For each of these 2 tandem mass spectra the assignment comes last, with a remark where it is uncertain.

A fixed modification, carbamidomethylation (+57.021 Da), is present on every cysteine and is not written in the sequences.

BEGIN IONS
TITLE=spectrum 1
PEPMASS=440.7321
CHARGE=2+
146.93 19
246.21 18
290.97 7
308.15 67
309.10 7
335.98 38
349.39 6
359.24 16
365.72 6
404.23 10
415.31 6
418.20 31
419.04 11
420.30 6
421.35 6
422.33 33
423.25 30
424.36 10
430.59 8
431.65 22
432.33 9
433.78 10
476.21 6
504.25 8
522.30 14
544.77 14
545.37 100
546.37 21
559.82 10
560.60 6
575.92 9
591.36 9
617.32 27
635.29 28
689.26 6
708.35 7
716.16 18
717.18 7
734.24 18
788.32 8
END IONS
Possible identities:
1. GMFDALVK, probability 0.60
2. another sequence or form, probability 0.40
Fragment matches: y1 146.93 | y2 246.21 | y3 359.24 | y5 545.37 | b3 335.98 | b5 522.30 | b6 635.29 | b7 734.24 | b5-18 504.25 | b6-18 617.32 | a3 308.15 | prec-18^2 431.65 | y5+i 546.37

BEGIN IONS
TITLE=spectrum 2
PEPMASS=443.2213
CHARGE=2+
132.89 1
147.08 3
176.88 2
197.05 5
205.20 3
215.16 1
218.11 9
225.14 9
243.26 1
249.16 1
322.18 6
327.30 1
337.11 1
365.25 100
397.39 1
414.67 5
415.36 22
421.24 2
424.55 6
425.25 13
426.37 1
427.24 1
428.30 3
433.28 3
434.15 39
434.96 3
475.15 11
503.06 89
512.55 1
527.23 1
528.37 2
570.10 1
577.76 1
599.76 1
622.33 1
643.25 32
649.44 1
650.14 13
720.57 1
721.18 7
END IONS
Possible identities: no confident match

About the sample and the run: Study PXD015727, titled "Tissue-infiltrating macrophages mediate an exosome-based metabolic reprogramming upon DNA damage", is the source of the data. The sample was obtained from Mus musculus. enzyme=trypsin. The measurements were made on LTQ Orbitrap. Fragment masses are of low resolution, good to about 0.5 m/z.